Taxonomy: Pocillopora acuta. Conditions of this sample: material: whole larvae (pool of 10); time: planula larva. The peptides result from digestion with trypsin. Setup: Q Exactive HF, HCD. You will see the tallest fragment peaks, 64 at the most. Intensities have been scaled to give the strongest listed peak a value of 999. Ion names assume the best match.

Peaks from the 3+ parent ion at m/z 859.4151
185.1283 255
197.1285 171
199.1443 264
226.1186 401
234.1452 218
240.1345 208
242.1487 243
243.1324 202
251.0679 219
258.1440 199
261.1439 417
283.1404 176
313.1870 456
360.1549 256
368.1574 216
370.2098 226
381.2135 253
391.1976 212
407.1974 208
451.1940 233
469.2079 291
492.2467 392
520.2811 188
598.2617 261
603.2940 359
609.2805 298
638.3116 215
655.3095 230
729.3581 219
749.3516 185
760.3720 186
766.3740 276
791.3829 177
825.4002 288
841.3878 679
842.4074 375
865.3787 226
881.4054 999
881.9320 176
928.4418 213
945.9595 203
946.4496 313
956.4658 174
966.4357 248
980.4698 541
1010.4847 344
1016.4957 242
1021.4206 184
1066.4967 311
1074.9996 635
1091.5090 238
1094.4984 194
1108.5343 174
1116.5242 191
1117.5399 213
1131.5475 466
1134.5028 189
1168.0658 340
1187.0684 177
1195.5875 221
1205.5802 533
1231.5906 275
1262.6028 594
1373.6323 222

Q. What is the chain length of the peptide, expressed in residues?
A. 23 residues in total.

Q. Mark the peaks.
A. y7 881.4054 | y11 1262.6028 | y8 980.4698 | y10 1205.5802 | y4-NH3 492.2467 | y10^2+ 603.2940 | y6 766.3740 | b2 199.1443 | int(PFD) 360.1549 | y3 381.2135 | y9-NH3 1091.5090 | b4 370.2098 | y12-NH3 1373.6323 | b7 729.3581 | y2 234.1452 | y5 638.3116 | y6-NH3 749.3516 | int(QGP) 283.1404 | y9 1108.5343

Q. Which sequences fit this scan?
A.
1) VVGNPFDLNTEQGPQVDQEQFSK 0.99

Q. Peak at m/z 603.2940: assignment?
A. That peak, m/z 603.2940, is y10^2+: the last 10 residues (PQVDQEQFSK), charge 2+.